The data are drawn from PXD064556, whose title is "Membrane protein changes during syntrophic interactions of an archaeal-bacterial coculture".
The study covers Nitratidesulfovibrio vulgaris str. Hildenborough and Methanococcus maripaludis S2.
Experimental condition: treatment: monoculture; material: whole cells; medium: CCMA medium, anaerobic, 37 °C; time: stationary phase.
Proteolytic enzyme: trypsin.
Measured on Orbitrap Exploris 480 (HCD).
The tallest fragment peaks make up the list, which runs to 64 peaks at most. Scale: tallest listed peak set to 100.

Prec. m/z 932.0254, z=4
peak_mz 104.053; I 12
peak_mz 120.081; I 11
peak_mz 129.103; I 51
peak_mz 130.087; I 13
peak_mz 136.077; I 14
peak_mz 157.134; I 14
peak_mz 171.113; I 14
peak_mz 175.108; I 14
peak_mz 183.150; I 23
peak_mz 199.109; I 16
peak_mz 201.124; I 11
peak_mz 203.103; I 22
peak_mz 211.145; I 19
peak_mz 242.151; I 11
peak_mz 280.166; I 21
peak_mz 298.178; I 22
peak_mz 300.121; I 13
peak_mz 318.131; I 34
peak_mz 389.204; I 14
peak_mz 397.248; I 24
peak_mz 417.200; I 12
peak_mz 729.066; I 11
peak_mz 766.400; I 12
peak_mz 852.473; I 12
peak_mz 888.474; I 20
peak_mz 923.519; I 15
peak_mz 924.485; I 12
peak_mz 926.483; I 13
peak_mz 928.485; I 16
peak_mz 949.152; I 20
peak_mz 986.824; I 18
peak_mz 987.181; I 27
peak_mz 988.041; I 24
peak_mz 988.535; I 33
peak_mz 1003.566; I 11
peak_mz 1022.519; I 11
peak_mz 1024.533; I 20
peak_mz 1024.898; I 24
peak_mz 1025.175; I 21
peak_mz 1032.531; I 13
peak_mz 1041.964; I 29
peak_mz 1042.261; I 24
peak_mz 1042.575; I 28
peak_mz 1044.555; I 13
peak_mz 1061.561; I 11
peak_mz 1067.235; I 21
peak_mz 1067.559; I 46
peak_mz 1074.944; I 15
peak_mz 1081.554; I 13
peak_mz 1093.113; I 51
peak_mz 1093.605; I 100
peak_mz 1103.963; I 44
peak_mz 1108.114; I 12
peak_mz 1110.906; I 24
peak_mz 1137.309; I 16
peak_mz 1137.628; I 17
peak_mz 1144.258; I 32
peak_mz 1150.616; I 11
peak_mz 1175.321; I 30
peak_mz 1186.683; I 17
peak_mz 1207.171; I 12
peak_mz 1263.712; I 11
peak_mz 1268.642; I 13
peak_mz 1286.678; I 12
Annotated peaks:
- 1186.683: y11
- 988.041: y19++
- 1044.555: y20++ +I
- 1093.113: y21++ +P
- 729.066: y21+++
- 203.103: b2 +TT
- 318.131: b3 +D
- 417.200: b4 +V
- 1061.561: b31+++
- 300.121: b3-H2O
- 175.108: a2
- 389.204: a4
- 104.053: immonium M
- 988.535: y19++ isotope
Top candidate: TTDVSVDIAGLKLNIPIISAAMDTVSEKDLAIALAR [60%] or another sequence or form [40%]